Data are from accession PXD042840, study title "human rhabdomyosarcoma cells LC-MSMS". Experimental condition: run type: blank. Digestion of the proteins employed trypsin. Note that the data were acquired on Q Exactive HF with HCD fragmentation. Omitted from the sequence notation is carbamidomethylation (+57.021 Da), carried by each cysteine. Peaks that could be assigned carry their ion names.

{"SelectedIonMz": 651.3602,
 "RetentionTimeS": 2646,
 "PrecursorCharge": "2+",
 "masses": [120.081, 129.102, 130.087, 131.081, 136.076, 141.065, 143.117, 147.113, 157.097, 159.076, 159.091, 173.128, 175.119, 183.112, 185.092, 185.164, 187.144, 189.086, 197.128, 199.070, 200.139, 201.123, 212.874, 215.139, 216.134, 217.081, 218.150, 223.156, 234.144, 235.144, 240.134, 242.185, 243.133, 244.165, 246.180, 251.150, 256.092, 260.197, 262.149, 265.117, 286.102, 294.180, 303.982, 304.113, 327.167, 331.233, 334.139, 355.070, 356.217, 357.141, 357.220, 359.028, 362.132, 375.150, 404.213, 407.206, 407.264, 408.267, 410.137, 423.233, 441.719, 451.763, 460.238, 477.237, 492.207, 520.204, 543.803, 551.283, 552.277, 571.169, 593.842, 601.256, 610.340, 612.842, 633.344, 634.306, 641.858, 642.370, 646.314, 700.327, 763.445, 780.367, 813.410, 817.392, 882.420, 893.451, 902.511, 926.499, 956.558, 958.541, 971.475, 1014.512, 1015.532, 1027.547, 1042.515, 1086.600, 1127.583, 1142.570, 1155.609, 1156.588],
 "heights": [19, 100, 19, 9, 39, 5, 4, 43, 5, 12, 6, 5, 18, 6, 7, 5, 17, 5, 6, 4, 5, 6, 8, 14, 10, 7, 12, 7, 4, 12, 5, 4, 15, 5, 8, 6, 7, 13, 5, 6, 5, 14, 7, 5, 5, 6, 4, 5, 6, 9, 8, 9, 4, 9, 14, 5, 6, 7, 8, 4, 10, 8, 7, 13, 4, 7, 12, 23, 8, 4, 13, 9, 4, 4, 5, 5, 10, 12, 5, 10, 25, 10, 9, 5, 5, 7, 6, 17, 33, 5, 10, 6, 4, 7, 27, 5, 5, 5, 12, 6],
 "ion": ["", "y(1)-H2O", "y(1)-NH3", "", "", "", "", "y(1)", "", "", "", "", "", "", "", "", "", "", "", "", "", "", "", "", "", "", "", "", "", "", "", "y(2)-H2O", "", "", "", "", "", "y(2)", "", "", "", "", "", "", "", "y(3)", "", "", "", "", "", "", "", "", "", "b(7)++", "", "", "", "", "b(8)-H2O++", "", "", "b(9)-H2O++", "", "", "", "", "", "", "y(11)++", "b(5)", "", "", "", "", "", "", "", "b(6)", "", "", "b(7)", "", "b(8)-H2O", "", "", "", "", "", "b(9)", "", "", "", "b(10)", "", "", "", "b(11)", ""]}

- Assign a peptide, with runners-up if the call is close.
  DRDVDVLSAALK, high, 99%

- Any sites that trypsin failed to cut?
  1; cleavage was missed after R2.

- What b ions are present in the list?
  b5, b6, b7, b9, b10 and b11.